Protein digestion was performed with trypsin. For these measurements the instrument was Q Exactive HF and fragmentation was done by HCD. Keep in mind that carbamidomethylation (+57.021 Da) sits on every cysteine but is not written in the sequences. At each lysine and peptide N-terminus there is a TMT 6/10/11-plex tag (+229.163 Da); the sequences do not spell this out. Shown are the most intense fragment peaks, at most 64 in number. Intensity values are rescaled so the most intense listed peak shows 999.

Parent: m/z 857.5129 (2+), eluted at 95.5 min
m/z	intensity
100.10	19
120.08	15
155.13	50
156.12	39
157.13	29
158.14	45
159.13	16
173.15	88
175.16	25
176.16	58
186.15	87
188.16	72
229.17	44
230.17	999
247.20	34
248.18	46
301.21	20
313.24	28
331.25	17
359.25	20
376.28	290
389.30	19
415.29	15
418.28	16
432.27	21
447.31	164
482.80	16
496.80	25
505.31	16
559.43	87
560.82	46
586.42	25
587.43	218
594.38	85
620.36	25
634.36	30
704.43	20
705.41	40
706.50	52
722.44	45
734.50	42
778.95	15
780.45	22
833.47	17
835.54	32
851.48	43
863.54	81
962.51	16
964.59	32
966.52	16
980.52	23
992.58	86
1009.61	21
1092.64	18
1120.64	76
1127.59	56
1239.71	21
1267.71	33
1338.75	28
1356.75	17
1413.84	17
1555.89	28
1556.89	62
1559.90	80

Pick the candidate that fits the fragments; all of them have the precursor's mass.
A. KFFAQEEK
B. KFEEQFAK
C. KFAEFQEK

B
Matched b and y ions by option: 9 for A, 17 for B and 8 for C.

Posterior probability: 99%
Fragment ions:
  230.17 intact tag
  376.28 y1
  587.43 b1
  447.31 y2
  559.43 a1
  992.58 b4
  594.38 y3
  863.54 b3
  1120.64 b5
  1127.59 y7
  706.50 a2
  560.82 b5^2
  722.44 y4
  851.48 y5
  734.50 b2
  705.41 y4-NH3
  1267.71 b6
  964.59 a4
  835.54 a3
  634.36 b6^2
  1338.75 b7
  496.80 b4^2
  980.52 y6
  1239.71 a6
  704.43 y4-H2O
  359.25 y1-NH3
  1092.64 a5
  833.47 y5-H2O
  962.51 y6-H2O
  120.08 F immonium